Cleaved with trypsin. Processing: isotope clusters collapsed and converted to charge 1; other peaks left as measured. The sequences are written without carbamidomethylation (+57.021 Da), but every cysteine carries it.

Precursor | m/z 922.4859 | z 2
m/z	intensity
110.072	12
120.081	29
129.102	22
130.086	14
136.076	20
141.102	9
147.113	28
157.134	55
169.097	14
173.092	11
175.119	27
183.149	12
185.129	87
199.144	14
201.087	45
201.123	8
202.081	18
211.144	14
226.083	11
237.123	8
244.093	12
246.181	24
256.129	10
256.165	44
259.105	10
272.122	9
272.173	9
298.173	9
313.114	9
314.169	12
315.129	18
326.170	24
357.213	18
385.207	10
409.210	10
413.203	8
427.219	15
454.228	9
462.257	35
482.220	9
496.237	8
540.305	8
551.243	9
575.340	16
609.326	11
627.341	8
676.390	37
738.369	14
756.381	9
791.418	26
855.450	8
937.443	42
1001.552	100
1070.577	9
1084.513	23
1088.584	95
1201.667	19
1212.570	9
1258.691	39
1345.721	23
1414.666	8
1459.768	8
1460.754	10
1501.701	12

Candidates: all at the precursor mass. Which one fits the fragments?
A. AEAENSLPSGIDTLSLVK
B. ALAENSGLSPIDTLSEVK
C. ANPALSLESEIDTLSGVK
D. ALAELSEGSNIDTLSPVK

Which one? B, ALAENSGLSPIDTLSEVK. b and y ions matched in the spectrum: 4 for A, 15 for B, 2 for C and 6 for D.

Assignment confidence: 99%
Fragment assignments: 129.102: y1-H2O | 130.086: y1-NH3 | 147.113: y1 | 157.134: a2 | 173.092: internal-AE-CO | 183.149: internal-PI-CO | 185.129: b2 | 201.087: internal-AE | 201.123: internal-LS | 202.081: internal-NS | 211.144: internal-PI | 226.083: internal-EN-H2O | 244.093: internal-EN | 246.181: y2 | 256.165: b3 | 259.105: internal-NSG | 314.169: internal-LAE | 315.129: internal-AEN | 326.170: internal-PID | 357.213: y3-H2O | 385.207: b4 | 413.203: internal-SPID | 427.219: internal-PIDT | 462.257: y4 | 482.220: b5-NH3 | 540.305: internal-PIDTL | 575.340: y5 | 676.390: y6 | 791.418: y7 | 1001.552: y9 | 1070.577: y10-H2O | 1088.584: y10 | 1201.667: y11 | 1258.691: y12 | 1345.721: y13 | 1459.768: y14